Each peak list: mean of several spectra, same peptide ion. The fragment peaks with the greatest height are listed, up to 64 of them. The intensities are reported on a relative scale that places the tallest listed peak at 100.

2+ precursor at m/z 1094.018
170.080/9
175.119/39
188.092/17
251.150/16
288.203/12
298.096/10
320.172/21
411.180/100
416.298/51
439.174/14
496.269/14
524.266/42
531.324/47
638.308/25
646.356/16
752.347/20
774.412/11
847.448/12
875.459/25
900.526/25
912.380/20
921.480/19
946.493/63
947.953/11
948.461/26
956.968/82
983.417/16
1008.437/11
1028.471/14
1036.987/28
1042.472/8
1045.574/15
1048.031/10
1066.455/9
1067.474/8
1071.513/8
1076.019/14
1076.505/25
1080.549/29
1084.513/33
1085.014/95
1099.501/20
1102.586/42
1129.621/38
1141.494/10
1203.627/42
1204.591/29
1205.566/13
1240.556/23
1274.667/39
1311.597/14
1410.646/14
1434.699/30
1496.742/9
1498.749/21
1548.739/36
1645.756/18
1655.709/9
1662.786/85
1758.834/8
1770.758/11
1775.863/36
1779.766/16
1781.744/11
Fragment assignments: 175.119: y1 +R; 288.203: y2 +L; 416.298: y3 +K; 531.324: y4 +D; 646.356: y5 +D; 774.412: y6 +Q; 875.459: y7 +T; 946.493: y8 +A; 1102.586: y10 +GV; 1203.627: y11 +T; 1274.667: y12 +A; 411.180: b3 +IC(+57.02)H; 524.266: b4 +L; 638.308: b5 +N; 752.347: b6 +N; 1645.756: y15-H2O; 1758.834: y16-H2O; 948.461: y17-H2O^2+; 1028.471: y18-H2O^2+; 496.269: a4; 1085.014: prec-H2O^2+; 251.150: int(HL); 298.096: int(C(+57.02)H)
Leading candidate: IC(+57.02)HLNNC(+58.01)ATGVATQDDKLR
Probability correct: 99%
PTMs: carbamidomethylation on C2 and carboxymethylation on C7
Formula: C88H147N29O32S2
Intensity explained: 47%
Bond coverage: 15 of 18
Source protein: Glutamate synthase [NADPH] large chain (gltB, P09831)
Protein positions: 1107-1125
Residues whose order the peaks leave open: I1-H3, G10-V11

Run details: Sample species: Escherichia coli. Acquired with HCD fragmentation.